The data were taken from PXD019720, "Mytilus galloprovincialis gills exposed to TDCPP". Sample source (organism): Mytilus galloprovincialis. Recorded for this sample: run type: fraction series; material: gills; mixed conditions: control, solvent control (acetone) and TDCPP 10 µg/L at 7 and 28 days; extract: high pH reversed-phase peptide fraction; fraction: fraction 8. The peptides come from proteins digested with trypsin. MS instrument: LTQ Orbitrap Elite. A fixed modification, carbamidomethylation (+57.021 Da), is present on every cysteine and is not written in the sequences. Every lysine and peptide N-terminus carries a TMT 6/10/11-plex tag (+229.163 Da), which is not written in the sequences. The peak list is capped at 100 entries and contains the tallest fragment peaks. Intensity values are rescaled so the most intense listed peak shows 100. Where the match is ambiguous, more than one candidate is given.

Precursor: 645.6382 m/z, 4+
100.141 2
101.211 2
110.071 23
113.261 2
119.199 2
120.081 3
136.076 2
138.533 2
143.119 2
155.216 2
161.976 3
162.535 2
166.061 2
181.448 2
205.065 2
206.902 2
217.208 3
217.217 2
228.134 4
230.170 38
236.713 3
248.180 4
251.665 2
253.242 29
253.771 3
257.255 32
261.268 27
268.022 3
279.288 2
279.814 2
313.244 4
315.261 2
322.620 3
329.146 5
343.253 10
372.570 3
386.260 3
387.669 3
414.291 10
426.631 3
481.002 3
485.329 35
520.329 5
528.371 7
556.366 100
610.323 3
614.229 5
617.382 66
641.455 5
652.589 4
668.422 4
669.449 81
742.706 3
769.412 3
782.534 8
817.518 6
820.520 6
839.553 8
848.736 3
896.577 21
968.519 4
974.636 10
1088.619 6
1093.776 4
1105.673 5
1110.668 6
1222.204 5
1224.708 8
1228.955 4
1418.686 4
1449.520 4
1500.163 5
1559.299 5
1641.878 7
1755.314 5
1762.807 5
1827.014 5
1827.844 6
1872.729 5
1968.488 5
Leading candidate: LAAAILGGVDNIHMKPGSK
Estimated confidence: very high
Other possibilities: -
Modifications: only the fixed ones
Elemental formula: C107[13C]12H202N27[15N]3O30S
Monoisotopic mass: 2578.5237 Da
Bond coverage: 14 of 18
Residues the ladder does not order: V9-D10, I12-H13, G17-K19
Fragment annotation: 520.329 = y3, 617.382 = y4, 974.636 = y5, 1105.673 = y6, 343.253 = b1, 414.291 = b2, 485.329 = b3, 556.366 = b4, 669.449 = b5, 782.534 = b6, 839.553 = b7, 896.577 = b8, 1110.668 = b10, 1224.708 = b11, 251.665 = y3-H2O++, 315.261 = a1, 528.371 = a4, 641.455 = a5, 228.134 = internal NI, 329.146 = internal VDN, 110.071 = imm. H, 230.170 = cleaved tag